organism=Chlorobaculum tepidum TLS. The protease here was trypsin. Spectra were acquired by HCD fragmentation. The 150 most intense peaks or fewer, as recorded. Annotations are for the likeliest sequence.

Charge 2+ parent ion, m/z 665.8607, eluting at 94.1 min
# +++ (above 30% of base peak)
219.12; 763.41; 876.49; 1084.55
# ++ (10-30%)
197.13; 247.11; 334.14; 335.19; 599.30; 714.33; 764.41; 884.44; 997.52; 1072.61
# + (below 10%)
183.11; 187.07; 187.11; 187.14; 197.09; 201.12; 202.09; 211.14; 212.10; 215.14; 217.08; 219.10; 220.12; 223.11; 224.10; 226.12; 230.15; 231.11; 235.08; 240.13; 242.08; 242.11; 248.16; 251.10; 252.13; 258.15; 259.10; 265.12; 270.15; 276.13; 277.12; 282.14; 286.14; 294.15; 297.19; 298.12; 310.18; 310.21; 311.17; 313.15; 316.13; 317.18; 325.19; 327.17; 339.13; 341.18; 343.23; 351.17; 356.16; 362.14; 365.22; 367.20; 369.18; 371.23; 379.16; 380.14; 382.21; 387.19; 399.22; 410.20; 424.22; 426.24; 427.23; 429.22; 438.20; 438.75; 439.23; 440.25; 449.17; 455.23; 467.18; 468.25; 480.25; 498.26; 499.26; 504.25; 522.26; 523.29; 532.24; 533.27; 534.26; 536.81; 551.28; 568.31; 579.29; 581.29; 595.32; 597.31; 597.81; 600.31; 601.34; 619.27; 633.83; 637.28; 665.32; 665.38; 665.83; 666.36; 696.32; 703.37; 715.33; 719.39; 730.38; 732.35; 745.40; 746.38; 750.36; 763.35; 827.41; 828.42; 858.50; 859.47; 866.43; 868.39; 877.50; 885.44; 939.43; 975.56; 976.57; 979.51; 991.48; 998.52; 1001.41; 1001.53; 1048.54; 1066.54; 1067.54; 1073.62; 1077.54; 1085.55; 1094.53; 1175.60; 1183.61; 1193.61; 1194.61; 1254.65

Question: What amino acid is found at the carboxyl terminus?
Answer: R, that is, arginine.

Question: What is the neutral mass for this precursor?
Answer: With 1.00728 as the proton mass, (m/z − 1.00728) × 2 = 1329.707 Da.

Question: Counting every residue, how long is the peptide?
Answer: 13 residues.

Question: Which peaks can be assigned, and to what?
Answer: 439.23 y3 | 595.32 y5 | 763.41 y7 | 382.21 y7^2+ | 876.49 y8 | 438.75 y8^2+ | 975.56 y9 | 1072.61 y10 | 536.81 y10^2+ | 259.10 b3 | 356.16 b4 | 455.23 b5 | 568.31 b6 | 745.40 y7-H2O | 746.38 y7-NH3 | 859.47 y8-NH3 | 242.08 b3-NH3 | 339.13 b4-NH3 | 438.20 b5-NH3 | 551.28 b6-NH3 | 231.11 a3 | 427.23 a5 | 226.12 int PAG | 240.13 int GVT-H2O | 258.15 int GVT | 310.21 int PVL | 311.17 int NPV | 325.19 int PAGV | 426.24 int PAGVT | 764.41 y7 isotope | 877.50 y8 isotope | 976.57 y9 isotope | 1073.62 y10 isotope

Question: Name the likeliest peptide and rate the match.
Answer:
  SGNPVLPAGVTYR (near certain, 99%)
Likely interfering peptide: M[+15.9949]VSLGIDTYSTK, charge 2, m/z 665.83; its peaks: 247.11 b2 | 248.16 y2 | 334.14 b3 | 335.19 y3 | 498.26 y4 | 504.25 b5 | 599.30 y5 | 714.33 y6 | 732.35 b7 | 827.41 y7 | 884.44 y8 | 997.52 y9 | 1084.55 y10 | 1183.61 y11